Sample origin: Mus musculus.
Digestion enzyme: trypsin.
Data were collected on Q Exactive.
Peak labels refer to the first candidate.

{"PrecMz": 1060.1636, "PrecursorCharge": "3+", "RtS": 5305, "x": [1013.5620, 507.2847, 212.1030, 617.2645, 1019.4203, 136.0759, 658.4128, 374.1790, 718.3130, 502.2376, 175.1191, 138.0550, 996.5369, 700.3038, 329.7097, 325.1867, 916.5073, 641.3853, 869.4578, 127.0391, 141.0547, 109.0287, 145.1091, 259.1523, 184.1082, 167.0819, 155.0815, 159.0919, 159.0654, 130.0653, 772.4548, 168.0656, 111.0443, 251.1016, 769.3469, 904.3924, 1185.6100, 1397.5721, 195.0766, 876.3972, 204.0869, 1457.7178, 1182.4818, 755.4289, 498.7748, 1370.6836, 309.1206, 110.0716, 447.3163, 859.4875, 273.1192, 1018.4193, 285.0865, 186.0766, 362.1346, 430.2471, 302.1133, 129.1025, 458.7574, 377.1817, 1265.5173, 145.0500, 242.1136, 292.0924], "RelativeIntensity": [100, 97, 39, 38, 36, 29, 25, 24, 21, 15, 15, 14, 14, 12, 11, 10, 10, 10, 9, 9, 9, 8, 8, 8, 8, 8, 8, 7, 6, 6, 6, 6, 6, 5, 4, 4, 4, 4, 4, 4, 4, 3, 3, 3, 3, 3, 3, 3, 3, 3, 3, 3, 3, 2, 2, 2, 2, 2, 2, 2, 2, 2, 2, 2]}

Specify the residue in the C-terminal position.
R, that is, arginine.

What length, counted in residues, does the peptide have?
Residue count: 26.

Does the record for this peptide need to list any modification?
Yes, the following: an iTRAQ 4-plex tag on the N-terminus and an iTRAQ 4-plex tag on K25.

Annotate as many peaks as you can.
1013.5620 = y8; 507.2847 = y8^2; 212.1030 = internal NP; 617.2645 = b4; 1019.4203 = b7; 136.0759 = Imm-Y; 658.4128 = y4; 374.1790 = b2; 718.3130 = b5; 502.2376 = b3; 175.1191 = y1; 996.5369 = y8-NH3; 700.3038 = b5-H2O; 329.7097 = y4^2; 325.1867 = internal PNL; 916.5073 = y7; 641.3853 = y4-NH3; 145.1091 = cleaved tag; 259.1523 = b1; 184.1082 = internal NP-CO; 155.0815 = internal PG; 159.0919 = Imm-W; 772.4548 = y5; 904.3924 = b6; 1185.6100 = y10; 1397.5721 = b10; 876.3972 = a6; 1457.7178 = y13; 1182.4818 = b8; 755.4289 = y5-NH3; 498.7748 = y8-NH3^2; 1370.6836 = y12; 447.3163 = y2; 859.4875 = y6; 273.1192 = internal SGQ; 430.2471 = y6^2; 302.1133 = internal WD; 458.7574 = y7^2; 1265.5173 = b9-H2O; 242.1136 = internal PGS

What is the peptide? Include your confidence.
- (itraq4)-NDQDTWDYTNPNLSGQGDPGSNPNK(itraq4)R, 99%

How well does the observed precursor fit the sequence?
A theoretical m/z of 1060.1603 puts the error at +3.1 ppm.

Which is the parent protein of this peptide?
Heterogeneous nuclear ribonucleoprotein L (Hnrnpl, Q8R081), residues 275 to 300.